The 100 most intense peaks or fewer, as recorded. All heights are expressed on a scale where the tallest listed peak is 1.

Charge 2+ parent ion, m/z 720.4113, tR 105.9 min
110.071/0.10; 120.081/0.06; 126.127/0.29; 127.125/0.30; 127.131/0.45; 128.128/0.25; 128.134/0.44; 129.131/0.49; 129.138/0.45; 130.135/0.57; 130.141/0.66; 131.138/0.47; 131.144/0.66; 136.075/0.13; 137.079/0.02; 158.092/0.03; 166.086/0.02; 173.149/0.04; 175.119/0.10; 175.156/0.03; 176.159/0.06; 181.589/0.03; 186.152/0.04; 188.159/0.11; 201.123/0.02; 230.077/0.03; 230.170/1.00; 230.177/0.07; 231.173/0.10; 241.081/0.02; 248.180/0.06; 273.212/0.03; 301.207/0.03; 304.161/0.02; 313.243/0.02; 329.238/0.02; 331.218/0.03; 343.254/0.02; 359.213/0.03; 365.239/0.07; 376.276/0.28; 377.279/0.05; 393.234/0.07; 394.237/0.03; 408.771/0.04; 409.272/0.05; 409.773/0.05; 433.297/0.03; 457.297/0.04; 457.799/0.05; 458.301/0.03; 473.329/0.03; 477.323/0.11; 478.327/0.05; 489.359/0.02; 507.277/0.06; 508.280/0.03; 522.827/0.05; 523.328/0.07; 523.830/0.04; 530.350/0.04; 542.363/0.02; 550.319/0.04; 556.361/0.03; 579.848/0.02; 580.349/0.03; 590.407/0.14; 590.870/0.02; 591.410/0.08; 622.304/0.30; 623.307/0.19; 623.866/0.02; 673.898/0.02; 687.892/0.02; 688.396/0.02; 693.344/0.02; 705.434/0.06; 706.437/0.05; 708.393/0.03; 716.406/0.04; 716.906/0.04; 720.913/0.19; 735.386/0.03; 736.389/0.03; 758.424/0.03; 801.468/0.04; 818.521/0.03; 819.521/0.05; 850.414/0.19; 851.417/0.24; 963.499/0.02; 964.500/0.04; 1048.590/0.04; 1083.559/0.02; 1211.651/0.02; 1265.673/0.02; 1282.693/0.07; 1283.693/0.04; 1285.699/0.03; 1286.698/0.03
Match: [+229.1629]-YNDIDLTK[+229.1629]
Confidence in the match: firm
Theoretical neutral mass: 1438.8073 Da; Mass error: +0.5 ppm; Matched intensity: 74%; Precursor neutral mass: 1438.808 Da
Assigned peaks: 126.127: reporter ion; 127.125: reporter ion; 127.131: reporter ion; 128.128: reporter ion; 128.134: reporter ion; 129.131: reporter ion; 129.138: reporter ion; 130.135: reporter ion; 130.141: reporter ion; 131.138: reporter ion; 131.144: reporter ion; 136.075: Y immonium; 137.079: Y immonium 13C; 230.170: tag ion; 231.173: tag ion 13C; 365.239: a1; 376.276: y1; 377.279: y1 13C; 393.234: b1; 394.237: b1 13C; 477.323: y2; 478.327: y2 13C; 507.277: b2; 508.280: b2 13C; 590.407: y3; 591.410: y3 13C; 622.304: b3; 623.307: b3 13C; 705.434: y4; 706.437: y4 13C; 735.386: b4; 818.521: y5; 850.414: b5; 963.499: b6

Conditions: Species of origin: Sus scrofa domesticus. Experimental condition: material: lung tissue; tmt mix: control and hydrogen sulfide inhalation lung samples; fraction: fraction 4. Protein digestion was performed with trypsin. Mass spectrometer: Orbitrap Fusion Lumos. Fragmentation method: HCD.